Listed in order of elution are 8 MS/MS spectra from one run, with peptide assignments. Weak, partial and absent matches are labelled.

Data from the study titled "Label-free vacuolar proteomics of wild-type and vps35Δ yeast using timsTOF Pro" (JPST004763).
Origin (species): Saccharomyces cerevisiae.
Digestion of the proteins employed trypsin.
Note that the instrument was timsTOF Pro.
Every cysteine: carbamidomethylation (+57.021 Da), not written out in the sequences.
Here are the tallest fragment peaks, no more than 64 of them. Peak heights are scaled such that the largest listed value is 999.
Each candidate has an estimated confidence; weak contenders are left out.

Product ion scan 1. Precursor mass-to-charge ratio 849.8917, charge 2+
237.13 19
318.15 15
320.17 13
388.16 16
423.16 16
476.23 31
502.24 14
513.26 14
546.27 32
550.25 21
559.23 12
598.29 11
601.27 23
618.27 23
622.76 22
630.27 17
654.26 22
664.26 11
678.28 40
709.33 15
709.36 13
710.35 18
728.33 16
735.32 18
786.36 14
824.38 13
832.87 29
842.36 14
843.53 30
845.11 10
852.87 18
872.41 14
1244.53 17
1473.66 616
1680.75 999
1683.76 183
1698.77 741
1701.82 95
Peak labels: -
Peptide candidates: no reliable match

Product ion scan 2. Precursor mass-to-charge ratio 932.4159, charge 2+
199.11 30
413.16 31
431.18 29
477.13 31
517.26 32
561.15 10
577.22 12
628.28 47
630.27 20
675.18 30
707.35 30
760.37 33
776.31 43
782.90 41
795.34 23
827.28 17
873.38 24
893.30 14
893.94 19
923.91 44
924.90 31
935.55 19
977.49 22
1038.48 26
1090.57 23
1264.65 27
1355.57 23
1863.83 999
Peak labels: -
Peptide candidates: unknown

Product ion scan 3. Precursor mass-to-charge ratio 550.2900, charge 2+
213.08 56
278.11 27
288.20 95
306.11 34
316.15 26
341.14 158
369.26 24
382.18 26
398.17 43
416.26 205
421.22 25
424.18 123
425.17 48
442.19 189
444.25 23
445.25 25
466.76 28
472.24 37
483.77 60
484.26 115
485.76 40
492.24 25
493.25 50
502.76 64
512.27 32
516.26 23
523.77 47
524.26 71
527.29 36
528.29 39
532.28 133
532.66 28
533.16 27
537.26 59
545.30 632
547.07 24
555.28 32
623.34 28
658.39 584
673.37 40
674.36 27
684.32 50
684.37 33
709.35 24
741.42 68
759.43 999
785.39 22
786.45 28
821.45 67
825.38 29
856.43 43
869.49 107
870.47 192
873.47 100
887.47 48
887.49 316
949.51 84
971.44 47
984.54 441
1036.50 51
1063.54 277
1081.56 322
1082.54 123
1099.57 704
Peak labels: -
Peptide candidates: unknown

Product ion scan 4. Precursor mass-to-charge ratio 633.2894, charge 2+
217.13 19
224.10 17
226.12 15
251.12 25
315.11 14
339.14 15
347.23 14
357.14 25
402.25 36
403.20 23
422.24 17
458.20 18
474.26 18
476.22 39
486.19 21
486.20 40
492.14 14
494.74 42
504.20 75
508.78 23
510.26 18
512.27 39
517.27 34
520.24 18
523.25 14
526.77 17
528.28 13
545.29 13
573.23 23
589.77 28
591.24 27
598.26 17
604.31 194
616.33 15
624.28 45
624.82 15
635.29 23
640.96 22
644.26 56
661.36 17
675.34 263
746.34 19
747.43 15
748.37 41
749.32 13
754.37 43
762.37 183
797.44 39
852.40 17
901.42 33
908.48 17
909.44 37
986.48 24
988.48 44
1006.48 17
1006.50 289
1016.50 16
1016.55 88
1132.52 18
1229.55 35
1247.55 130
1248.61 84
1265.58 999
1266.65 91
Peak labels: -
Peptide candidates: none found

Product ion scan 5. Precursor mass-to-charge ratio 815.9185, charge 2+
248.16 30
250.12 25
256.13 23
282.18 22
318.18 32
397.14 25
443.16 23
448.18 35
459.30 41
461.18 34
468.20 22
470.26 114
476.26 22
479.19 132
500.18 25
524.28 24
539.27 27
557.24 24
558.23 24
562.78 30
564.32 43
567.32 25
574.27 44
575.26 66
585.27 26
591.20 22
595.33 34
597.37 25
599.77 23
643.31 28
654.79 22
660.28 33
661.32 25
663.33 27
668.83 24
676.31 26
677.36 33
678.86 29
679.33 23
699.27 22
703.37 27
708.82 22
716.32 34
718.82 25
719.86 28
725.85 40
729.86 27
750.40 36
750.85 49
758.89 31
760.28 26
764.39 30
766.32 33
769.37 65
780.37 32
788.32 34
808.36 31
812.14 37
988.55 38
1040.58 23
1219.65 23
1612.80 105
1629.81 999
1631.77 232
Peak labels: [(597.37, "y5"), (677.36, "y11++"), (758.89, "y12++"), (479.19, "b4"), (750.40, "y12-NH3++"), (461.18, "b4-H2O"), (574.27, "b5-H2O"), (250.12, "a2")]
Peptide candidates: {"NYNSIWQQHITVK": "tentative"}

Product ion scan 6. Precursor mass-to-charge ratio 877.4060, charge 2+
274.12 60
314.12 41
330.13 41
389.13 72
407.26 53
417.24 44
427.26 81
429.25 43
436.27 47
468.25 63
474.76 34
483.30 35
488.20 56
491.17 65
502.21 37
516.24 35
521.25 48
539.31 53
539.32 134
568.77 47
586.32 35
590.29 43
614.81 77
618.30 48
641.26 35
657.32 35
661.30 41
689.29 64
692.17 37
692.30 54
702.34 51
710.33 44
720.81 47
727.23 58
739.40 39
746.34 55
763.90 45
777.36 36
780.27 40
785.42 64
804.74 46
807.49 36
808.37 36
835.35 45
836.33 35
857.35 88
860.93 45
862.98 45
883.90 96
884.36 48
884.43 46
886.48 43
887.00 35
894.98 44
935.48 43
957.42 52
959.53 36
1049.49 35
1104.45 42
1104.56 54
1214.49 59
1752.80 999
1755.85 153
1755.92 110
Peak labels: -
Peptide candidates: not identified

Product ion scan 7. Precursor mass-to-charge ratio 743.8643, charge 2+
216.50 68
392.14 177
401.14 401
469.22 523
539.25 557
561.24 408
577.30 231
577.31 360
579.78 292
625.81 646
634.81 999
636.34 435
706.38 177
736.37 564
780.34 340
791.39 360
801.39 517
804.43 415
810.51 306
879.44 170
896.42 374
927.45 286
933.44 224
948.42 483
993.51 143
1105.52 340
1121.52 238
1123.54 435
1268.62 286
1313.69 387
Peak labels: -
Peptide candidates: none found

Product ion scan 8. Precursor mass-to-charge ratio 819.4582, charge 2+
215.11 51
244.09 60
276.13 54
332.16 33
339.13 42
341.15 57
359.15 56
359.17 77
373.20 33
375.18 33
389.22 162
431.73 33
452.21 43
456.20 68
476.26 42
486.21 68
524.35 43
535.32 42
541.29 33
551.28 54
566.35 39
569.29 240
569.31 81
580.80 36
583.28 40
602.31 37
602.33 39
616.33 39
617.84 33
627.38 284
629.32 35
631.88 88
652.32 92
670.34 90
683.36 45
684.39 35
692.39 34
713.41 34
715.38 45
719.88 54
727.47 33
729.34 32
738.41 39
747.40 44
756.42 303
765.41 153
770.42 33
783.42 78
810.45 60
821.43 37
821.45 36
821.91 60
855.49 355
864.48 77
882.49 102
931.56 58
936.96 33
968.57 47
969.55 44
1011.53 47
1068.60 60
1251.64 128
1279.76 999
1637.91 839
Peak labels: -
Peptide candidates: no confident match